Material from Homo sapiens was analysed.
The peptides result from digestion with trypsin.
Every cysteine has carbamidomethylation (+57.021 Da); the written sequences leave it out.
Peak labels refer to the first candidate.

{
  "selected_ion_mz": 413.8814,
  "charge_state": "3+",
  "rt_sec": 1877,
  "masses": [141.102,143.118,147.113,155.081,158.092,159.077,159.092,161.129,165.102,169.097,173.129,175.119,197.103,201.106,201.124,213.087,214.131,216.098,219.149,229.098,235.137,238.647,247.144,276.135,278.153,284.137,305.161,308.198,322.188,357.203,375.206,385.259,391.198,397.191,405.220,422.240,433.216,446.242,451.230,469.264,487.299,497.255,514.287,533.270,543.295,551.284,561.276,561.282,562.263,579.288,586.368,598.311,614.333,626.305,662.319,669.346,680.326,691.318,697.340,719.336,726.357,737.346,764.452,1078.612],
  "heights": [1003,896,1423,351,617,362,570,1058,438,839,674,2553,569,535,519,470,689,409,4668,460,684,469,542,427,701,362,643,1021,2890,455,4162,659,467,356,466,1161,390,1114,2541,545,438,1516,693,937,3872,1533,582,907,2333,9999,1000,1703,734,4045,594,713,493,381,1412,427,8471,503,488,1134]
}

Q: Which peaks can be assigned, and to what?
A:
147.11 y1
159.09 immonium W
197.10 b2-NH3
214.13 b2
278.15 y2
375.21 y3
397.19 internal-PAPM
433.22 b8(2+)
446.24 y4
469.26 a4
497.26 b4
543.30 y5
598.31 a5
614.33 y6
626.31 b5
669.35 a6
697.34 b6
726.36 y7-NH3

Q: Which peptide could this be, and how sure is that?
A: GRPWEAPAPMK, almost certain

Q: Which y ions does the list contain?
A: y1, y2, y3, y4, y5 and y6.

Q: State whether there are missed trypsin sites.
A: None.